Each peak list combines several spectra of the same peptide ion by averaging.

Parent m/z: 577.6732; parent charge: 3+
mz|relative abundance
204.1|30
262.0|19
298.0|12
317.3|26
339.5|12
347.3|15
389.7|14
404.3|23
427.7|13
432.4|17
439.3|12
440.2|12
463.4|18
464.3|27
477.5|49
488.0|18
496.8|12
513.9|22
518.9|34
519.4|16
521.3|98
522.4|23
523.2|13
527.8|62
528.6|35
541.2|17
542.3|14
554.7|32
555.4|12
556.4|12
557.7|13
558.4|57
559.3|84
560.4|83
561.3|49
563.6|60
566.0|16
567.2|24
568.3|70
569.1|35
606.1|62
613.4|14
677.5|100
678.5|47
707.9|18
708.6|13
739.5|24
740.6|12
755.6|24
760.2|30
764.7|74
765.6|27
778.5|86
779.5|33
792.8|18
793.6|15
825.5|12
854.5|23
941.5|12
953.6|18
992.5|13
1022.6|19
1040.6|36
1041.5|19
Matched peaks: 204.1 y2, 317.3 y3, 389.7 y8 2+, 427.7 b8 2+, 439.3 y9 2+ or b4-NH3, 464.3 y4, 477.5 b9 2+, 496.8 y10 2+, 518.9 b10-H2O 2+, 521.3 y5, 522.4 y5 iso1, 527.8 b10 2+, 606.1 b12 2+, 677.5 y7, 678.5 y7 iso1, 707.9 b14 2+, 739.5 b7, 740.6 b7 iso1, 755.6 b15-H2O 2+, 760.2 y15 2+, 764.7 b15 2+, 778.5 y8, 779.5 y8 iso1, 854.5 b8, 953.6 b9, 992.5 y10
ID: VLKDLGIDVTVGGFLGK, probability 99%
Chemical formula: C80H135N19O23
Theoretical neutral mass: 1729.9978 Da
From protein: 1-phosphofructokinase (fruK, P0AEW9)
Residues: 48-64

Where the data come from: Derived from Escherichia coli. The spectra were recorded with CID fragmentation. The fragment scans are low resolution (about ±0.5 m/z).